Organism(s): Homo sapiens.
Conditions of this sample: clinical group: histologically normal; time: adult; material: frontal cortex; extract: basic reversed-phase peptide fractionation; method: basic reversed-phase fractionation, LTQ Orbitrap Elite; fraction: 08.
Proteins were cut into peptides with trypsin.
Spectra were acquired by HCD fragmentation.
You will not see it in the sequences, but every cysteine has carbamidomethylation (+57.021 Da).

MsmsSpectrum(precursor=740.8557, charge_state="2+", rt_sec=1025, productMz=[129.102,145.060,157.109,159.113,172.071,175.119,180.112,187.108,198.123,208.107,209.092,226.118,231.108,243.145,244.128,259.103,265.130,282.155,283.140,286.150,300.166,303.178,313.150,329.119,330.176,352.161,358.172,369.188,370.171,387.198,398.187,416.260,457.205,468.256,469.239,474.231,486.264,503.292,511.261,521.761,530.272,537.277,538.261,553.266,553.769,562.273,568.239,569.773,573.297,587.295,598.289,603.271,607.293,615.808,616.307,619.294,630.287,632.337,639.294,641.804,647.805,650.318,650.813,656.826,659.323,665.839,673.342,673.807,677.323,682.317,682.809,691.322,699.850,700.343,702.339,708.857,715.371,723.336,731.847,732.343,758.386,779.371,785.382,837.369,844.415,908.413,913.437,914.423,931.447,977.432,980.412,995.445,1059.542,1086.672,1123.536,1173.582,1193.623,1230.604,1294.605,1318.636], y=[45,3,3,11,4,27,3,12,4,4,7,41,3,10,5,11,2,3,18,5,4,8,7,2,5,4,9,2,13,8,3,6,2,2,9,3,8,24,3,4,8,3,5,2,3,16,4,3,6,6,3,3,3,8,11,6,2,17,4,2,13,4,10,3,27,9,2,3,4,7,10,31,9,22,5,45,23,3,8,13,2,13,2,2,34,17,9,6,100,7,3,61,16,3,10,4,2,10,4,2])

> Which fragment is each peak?
* 175.119 = y1 +R
* 303.178 = y2 +Q
* 416.260 = y3 +L
* 503.292 = y4 +S
* 632.337 = y5 +E
* 779.371 = y6 +M(+15.99)
* 908.413 = y7 +E
* 995.445 = y8 +S
* 1123.536 = y9 +K
* 562.273 = y9(2+)
* 619.294 = y10(2+) +N
* 1294.605 = y11 +G
* 647.805 = y11(2+)
* 691.322 = y12(2+) +S
* 187.108 = b2 +VS
* 244.128 = b3 +G
* 358.172 = b4 +N
* 486.264 = b5 +K
* 573.297 = b6 +S
* 702.339 = b7 +E
* 157.109 = y1-H2O
* 286.150 = y2-NH3
* 715.371 = y6-CH4SO
* 844.415 = y7-CH4SO
* 931.447 = y8-CH4SO
* 977.432 = y8-H2O
* 1059.542 = y9-CH4SO
* 530.272 = y9-CH4SO(2+)
* 553.266 = y9-H2O(2+)
* 1173.582 = y10-CH4SO
* 587.295 = y10-CH4SO(2+)
* 1230.604 = y11-CH4SO
* 615.808 = y11-CH4SO(2+)
* 639.294 = y11-NH3(2+)
* 659.323 = y12-CH4SO(2+)
* 682.317 = y12-H2O(2+)
* 682.809 = y12-NH3(2+)
* 226.118 = b3-H2O
* 468.256 = b5-H2O
* 469.239 = b5-NH3
* 785.382 = b8-CH4SO
* 914.423 = b9-CH4SO
* 159.113 = a2
* 330.176 = a4
* 708.857 = prec-CH4SO(2+)
* 731.847 = prec-H2O(2+)
* 732.343 = prec-NH3(2+)
* 145.060 = internal SG
* 172.071 = internal GN
* 243.145 = internal NK
* 259.103 = internal SGN
* 300.166 = internal GNK
* 387.198 = internal SGNK
* 553.769 = y9-H2O(2+) iso1
* 616.307 = y11-CH4SO(2+) iso1

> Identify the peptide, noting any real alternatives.
VSGNKSEM(+15.99)ESLQR
Reliability: 0.99

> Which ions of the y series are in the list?
y1, y2, y3, y4, y5, y6, y7, y8, y9, y10, y11 and y12.

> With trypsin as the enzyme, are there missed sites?
1, namely after K5.

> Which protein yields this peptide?
Rho GTPase-activating protein 35 (ARHGAP35, Q9NRY4), residues 1285 to 1297.